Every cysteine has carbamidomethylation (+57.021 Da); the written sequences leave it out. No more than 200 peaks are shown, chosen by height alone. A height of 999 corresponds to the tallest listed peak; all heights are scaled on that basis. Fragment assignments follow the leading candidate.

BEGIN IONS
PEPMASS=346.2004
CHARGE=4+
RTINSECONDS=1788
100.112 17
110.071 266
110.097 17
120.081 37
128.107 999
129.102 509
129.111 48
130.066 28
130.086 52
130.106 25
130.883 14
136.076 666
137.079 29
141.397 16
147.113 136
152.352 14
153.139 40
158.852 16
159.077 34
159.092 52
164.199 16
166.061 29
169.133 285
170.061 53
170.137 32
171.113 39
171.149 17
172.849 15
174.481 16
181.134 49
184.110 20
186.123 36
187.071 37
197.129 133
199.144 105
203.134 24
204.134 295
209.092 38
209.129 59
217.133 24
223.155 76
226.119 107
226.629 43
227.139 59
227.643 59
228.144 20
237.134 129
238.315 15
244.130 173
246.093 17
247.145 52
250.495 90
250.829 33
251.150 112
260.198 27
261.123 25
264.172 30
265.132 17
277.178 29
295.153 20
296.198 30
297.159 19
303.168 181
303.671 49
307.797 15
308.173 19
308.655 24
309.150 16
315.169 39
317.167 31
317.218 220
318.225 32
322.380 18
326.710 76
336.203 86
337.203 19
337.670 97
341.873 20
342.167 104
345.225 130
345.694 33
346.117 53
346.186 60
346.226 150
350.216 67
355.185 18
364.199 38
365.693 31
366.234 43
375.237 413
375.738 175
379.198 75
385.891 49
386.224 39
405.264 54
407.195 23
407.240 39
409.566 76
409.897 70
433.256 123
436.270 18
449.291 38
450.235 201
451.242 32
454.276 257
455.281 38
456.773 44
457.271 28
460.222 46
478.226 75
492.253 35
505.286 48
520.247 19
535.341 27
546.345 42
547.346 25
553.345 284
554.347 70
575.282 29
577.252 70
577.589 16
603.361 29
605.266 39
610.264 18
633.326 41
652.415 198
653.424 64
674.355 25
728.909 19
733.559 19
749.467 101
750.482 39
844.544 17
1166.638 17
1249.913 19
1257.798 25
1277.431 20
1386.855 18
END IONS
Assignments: 110.071 -> H immonium | 128.107 -> a(1) | 129.102 -> y(1)-H2O | 129.111 -> a(1) M+1 | 130.086 -> y(1)-NH3 | 136.076 -> Y immonium | 137.079 -> Y immonium M+1 | 147.113 -> y(1) | 159.077 -> int. AD-CO | 169.133 -> int. PV-CO | 170.137 -> int. PV-CO M+1 | 171.113 -> int. IG | 186.123 -> y(2)-H2O | 187.071 -> int. AD | 197.129 -> int. PV | 199.144 -> a(2) | 204.134 -> y(2) | 209.129 -> b(2)-H2O | 223.155 -> int. HI-CO | 226.629 -> b(4)-H2O++ | 227.139 -> b(2) | 228.144 -> b(2) M+1 | 237.134 -> int. VH | 244.130 -> int. DK | 250.495 -> y(7)+++ | 250.829 -> y(7)+++ M+1 | 251.150 -> int. HI | 261.123 -> int. YP | 277.178 -> y(5)++ | 296.198 -> int. PVV | 308.173 -> int. HIG | 308.655 -> b(5)-NH3++ | 315.169 -> int. ADK | 317.167 -> b(5)++ | 317.218 -> y(3) | 318.225 -> y(3) M+1 | 326.710 -> y(6)++ | 336.203 -> int. VVH | 337.203 -> int. VVH M+1 | 342.167 -> b(3) | 365.693 -> b(6)++ | 375.237 -> y(7)++ | 375.738 -> y(7)++ M+1 | 385.891 -> y(10)+++ | 386.224 -> y(10)+++ M+1 | 407.195 -> int. DKY | 407.240 -> int. VHIG | 409.566 -> y(11)+++ | 409.897 -> y(11)+++ M+1 | 433.256 -> int. PVVH | 436.270 -> y(4)-H2O | 449.291 -> int. VVHI | 454.276 -> y(4) | 455.281 -> y(4) M+1 | 456.773 -> y(8)++ | 457.271 -> y(8)++ M+1 | 546.345 -> int. PVVHI | 547.346 -> int. PVVHI M+1 | 553.345 -> y(5) | 554.347 -> y(5) M+1 | 603.361 -> int. PVVHIG | 633.326 -> b(5) | 652.415 -> y(6) | 653.424 -> y(6) M+1 | 749.467 -> y(7)
Putative peptide: (ac)-LADKYPVVHIGK
Certainty: 0.99
PTMs: acetylation on the N-terminus; Molecular formula: C65H104N16O17; Calculated monoisotopic mass: 1380.7765 Da; Precursor error: -2.9 ppm; Share of listed intensity explained: 72%; Protein match: Procollagen-lysine,2-oxoglutarate 5-dioxygenase 2 (PLOD2, O00469); Location: 150-161

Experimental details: The sample was sourced from Homo sapiens. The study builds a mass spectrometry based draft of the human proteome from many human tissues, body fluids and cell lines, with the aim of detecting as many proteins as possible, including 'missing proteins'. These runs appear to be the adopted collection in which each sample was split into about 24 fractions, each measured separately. Peptides were generated by digestion with trypsin. Fragmentation was carried out by HCD.